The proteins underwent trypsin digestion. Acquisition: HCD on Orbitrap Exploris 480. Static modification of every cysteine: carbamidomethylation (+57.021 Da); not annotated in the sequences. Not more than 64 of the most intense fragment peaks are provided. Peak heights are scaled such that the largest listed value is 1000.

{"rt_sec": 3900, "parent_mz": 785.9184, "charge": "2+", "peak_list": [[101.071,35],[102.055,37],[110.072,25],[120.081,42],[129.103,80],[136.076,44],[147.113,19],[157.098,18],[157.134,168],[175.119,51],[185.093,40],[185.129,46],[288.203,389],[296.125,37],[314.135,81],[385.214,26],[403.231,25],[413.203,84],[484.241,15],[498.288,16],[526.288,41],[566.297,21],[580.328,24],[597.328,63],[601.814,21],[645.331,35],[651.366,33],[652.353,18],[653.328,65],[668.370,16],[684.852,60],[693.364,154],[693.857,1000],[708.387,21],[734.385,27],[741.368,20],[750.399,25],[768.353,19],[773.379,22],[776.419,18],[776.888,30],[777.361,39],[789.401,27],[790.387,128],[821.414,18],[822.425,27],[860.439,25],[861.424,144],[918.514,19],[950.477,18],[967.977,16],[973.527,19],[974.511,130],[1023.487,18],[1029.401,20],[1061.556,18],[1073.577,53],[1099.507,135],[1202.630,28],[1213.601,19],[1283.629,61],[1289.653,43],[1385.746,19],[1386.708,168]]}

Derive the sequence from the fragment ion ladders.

The neutral mass of the precursor (m/z 785.9184, 2+) is 1569.822 Da.

y series | from C-terminus | start H2O + H+ (19.018):
y1 175.119: +156.101 = R
y2 288.203: +113.084 = L/I
y3 403.231: +115.028 = possibly D
y4 566.297: +163.066 = Y
y5 653.328: +87.031 = S
y6 790.387: +137.059 = H
y7 861.424: +71.037 = A
y8 974.511: +113.087 = L/I
y9 1073.577: +99.066 = V
y10 1202.630: +129.053 = E
y11 1289.653: +87.023 = S
y12 1386.708: +97.055 = P
From the last y ion up to MH+: 184.12 = tentatively A + L/I, order unknown

Starting from a proton (1.007), the b series reads from the N-terminus:
b2 185.129: +184.122 = tentatively A + L/I, order unknown
b ion 597.328: +412.199 = a gap (residues unknown)
b ion 918.514: +321.186 = a gap (residues unknown)
b ion 1283.629: +365.115 = a gap (residues unknown)
Last b ion to MH+ minus water: 269.19 = tentatively L/I + R, order unknown

Reading, N- to C-terminus: <gap 184.122>PSEVLAHSY<gap 115.028>LR (unresolved stretches are given as masses). Each L may be isoleucine.

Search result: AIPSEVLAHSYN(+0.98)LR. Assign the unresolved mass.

184.122 Da is AI, whose residues add up to 184.121.
115.028 Da is N(+0.98), whose residues add up to 115.027.
Its calculated mass is 1569.815 Da, and the precursor gives 1569.822.

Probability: 99%
Interpreted peaks: y12 2+ at 693.86 | y2 at 288.20 | a2 at 157.13 | y12 at 1386.71 | y7 at 861.42 | y8 at 974.51 | y6 at 790.39 | int. PSEV at 413.20 | int. PSE at 314.14 | y5 at 653.33 | b6 at 597.33 | b12 at 1283.63 | y12-H2O 2+ at 684.85 | y9 at 1073.58 | y1 at 175.12 | b2 at 185.13 | immonium Y at 136.08 | y11 at 1289.65 | int. PSEVL at 526.29 | int. PS at 185.09 | immonium E at 102.06 | int. PSE-H2O at 296.13 | y11 2+ at 645.33 | y10 at 1202.63 | immonium H at 110.07 | y3 at 403.23 | y13 2+ at 750.40 | y10 2+ at 601.81 | y4 at 566.30 | b9 at 918.51 | int. PS-CO at 157.10